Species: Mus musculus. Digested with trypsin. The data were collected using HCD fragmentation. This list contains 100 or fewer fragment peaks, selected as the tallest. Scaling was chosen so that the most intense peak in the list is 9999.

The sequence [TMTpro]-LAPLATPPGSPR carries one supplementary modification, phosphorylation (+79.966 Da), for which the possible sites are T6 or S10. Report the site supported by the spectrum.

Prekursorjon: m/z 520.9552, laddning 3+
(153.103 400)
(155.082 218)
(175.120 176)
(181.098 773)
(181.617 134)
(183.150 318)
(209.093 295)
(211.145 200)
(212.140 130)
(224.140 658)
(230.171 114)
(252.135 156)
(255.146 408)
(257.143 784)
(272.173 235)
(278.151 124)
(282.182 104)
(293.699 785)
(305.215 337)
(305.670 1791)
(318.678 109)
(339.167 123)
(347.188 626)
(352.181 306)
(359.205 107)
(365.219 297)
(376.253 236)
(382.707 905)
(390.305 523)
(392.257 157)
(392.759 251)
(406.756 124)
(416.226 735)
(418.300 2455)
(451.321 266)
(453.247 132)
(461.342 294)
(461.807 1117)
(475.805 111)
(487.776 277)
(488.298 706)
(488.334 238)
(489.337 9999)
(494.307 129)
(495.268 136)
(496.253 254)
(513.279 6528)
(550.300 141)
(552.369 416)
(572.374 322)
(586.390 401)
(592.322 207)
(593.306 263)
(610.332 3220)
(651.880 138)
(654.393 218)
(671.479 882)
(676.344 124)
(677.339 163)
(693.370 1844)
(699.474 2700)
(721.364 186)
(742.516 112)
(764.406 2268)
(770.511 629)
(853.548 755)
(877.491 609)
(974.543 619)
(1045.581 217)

With the modification at T6, the peptide reads [TMTpro]-LAPLAT[Phospho]PPGSPR. y6^2+ at 305.670, y5 at 513.279 and y6 at 610.332 can be matched with the modification on T6, but not with it on S10.

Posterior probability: 99%
Fragment matches: 489.337 -> b2, 513.279 -> y5, 610.332 -> y6, 699.474 -> b4, 418.300 -> b1, 764.406 -> y8-98, 693.370 -> y7-98, 305.670 -> y6^2+, 382.707 -> y8-98^2+, 671.479 -> a4, 257.143 -> y5^2+, 853.548 -> b6-98, 416.226 -> y4, 488.298 -> prec-98^3+, 770.511 -> b5, 347.188 -> y7-98^2+, 974.543 -> y10-98, 877.491 -> y9-98, 390.305 -> a1, 255.146 -> y2-17, 586.390 -> b3, 305.215 -> intact tag, 183.150 -> internal PL-28, 461.342 -> a2, 487.776 -> y10-98^2+, 593.306 -> y6-17, 496.253 -> y5-17, 272.173 -> y2, 155.082 -> internal PG, 1045.581 -> y11-98, 592.322 -> y6-18, 211.145 -> internal PL, 175.120 -> y1, 252.135 -> internal PPG, 495.268 -> y5-18, 339.167 -> internal PPGS, 742.516 -> a5, 359.205 -> y3, 282.182 -> internal APL